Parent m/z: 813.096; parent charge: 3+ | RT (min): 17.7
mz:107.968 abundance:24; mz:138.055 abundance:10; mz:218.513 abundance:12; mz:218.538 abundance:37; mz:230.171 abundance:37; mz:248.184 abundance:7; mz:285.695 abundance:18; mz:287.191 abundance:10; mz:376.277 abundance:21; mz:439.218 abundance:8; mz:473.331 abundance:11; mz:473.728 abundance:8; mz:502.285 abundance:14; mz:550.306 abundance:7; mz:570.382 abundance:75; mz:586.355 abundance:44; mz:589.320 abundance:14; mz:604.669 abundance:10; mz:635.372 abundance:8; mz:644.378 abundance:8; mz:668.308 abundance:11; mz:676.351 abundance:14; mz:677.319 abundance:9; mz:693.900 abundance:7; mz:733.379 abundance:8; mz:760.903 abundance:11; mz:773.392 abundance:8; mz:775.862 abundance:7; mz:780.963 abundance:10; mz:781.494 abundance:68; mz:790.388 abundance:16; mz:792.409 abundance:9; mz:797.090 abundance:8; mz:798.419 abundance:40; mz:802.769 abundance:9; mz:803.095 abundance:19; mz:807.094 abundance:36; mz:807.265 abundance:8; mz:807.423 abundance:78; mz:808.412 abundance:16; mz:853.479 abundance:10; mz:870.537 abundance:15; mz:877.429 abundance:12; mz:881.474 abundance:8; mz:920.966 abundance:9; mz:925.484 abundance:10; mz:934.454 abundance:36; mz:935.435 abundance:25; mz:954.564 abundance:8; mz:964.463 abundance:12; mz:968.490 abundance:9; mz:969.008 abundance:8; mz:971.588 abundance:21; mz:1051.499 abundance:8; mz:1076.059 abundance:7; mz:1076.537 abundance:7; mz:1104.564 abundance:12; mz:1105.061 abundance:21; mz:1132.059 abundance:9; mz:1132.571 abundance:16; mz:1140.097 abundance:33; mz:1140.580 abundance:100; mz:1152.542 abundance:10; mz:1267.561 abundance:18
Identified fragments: whole tag 230.171, y3 2+ 285.695, b1 287.191, y1 376.277, y2 473.331, b4 502.285, y3 570.382, y9 2+ 586.355, b5 589.320, b6 676.351, y11 2+ 693.900, b7 733.379, b8 790.388, prec-H2O 3+ 807.094, prec-NH3 3+ 807.423, y6 870.537, b9 877.429, y16 2+ 881.474, b19 2+ 934.454, y7-NH3 954.564, b10 964.463, y18 2+ 968.490, y7 971.588, b11 1051.499, y21 2+ 1076.059, b12 1152.542
Peptide: (+229.16)-GGGTSSGGSSSTNSLTGSRPPK(+229.16)
Est. probability: 0.99
Close rivals: none close
Modifications: a TMT 6/10/11-plex tag on the N-terminus and a TMT 6/10/11-plex tag on K22; Chemical formula: C93[13C]8H171N29[15N]2O38; Monoisotopic mass: 2436.2610 Da; Matched intensity: 46%; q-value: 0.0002; Protein match: Estrogen-induced osteoclastogenesis regulator 1 (Eeig1, M0RAC2); Position in protein: 193-214; Taxon: Rattus norvegicus

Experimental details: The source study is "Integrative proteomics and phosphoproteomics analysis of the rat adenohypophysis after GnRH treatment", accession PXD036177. The biological source of the sample is Rattus norvegicus. Sample conditions: material: adenohypophysis; multiplexed conditions: negative control and GnRH (gonadorelin) treated. The proteins underwent trypsin digestion. MS instrument: Q Exactive HF | fragmentation: HCD.